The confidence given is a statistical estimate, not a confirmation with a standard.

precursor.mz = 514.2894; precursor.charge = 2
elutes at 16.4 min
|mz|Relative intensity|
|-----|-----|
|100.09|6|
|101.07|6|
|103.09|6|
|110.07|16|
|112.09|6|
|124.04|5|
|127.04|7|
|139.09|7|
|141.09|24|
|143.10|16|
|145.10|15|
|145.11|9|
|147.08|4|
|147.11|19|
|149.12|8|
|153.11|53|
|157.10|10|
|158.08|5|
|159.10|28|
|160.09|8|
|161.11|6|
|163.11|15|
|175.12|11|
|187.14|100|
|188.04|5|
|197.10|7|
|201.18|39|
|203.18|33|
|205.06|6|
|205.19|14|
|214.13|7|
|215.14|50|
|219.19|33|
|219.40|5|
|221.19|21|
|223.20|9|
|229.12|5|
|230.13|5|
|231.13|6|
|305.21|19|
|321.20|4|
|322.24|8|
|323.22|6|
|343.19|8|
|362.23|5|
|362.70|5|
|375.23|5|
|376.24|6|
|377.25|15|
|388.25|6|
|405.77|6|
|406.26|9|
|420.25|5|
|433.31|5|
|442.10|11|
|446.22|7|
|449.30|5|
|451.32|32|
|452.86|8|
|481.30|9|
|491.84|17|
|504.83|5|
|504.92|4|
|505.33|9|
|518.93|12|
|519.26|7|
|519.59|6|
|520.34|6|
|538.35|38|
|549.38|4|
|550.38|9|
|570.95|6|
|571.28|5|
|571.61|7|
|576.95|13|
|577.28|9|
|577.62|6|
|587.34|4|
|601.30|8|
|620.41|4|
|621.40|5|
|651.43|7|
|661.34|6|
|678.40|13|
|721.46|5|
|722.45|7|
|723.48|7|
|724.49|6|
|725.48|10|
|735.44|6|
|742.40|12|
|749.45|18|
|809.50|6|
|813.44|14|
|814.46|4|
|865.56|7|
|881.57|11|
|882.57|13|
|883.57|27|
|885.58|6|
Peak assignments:
451.32	y1 +K(+304.21)
538.35	y2 +S
742.40	y4 +GM(+15.99)
813.44	y5 +A
215.14	b2 +TL
343.19	b4 +AG
433.31	y1-H2O
520.34	y2-H2O
362.70	y4-H2O++
749.45	y5-CH4SO
187.14	a2
Rank 1: TLAGM(+15.99)SK(+304.21)
Confidence: 99%
Close rivals: none close
Elemental formula: C36[13C]7H78N11[15N]O14S
Theoretical neutral mass: 1026.5686 Da
Precursor error: -4.3 ppm
Explained intensity: 24%
Bonds covered: 5 of 6
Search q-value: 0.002
Species: Penaeus vannamei
Order not fixed by the main ion series: T1-L2

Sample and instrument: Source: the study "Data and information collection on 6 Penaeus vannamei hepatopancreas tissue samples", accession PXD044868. Derived from Penaeus vannamei. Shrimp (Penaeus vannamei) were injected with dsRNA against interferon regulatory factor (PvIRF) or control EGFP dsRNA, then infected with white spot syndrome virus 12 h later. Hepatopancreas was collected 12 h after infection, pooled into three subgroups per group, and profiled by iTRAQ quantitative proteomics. Proteins were proteolysed with trypsin. Instrument used: Q Exactive HF.